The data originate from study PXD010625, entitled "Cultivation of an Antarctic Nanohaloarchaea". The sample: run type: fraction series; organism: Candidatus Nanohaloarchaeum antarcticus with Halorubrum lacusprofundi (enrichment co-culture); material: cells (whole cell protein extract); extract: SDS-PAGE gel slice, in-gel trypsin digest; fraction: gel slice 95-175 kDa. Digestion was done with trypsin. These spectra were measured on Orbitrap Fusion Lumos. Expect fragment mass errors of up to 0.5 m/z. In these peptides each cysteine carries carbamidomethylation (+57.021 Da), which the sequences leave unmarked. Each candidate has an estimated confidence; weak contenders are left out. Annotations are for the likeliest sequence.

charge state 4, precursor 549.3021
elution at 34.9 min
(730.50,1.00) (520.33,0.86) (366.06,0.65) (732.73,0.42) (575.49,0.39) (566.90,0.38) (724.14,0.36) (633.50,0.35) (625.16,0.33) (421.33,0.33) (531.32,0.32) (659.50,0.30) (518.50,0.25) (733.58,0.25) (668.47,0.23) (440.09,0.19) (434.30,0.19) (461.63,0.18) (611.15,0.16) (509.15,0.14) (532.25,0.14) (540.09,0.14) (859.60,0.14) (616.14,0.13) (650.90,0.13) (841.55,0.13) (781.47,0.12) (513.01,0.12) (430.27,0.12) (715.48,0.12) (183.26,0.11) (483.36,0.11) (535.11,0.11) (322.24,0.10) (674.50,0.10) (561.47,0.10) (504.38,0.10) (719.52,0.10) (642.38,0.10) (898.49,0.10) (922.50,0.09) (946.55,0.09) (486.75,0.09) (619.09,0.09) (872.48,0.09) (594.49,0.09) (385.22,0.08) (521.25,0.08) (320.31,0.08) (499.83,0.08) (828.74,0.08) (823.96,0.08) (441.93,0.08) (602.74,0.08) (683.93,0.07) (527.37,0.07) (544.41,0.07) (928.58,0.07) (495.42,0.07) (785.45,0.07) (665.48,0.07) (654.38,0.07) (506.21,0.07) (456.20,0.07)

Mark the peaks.
| m/z | ion |
|---|---|
| 322.24 | y2 +FR |
| 421.33 | y3 +V |
| 520.33 | y4 +V |
| 633.50 | y5 +I |
| 730.50 | y6 +P |
| 366.06 | y6 2+ |
| 859.60 | y7 +E |
| 430.27 | y7 2+ |
| 946.55 | y8 +S |
| 922.50 | b8 |
| 518.50 | b9 2+ +I |
| 575.49 | b10 2+ +N |
| 668.47 | b12 2+ +VS |
| 732.73 | b13 2+ +E |
| 781.47 | b14 2+ +P |
| 841.55 | y7-H2O |
| 659.50 | b12-H2O 2+ |
| 724.14 | b13-H2O 2+ |
| 625.16 | b11 2+ or b17 3+ |
| 521.25 | y4 iso1 |

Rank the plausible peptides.
HLEEKGIDINVSEPIVVFR
How sure: 99%

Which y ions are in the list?
y2, y3, y4, y5, y6, y7 and y8.

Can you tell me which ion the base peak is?
The peak at m/z 730.50 comes from y6, that is, the last 6 residues (PIVVFR), charge 1+.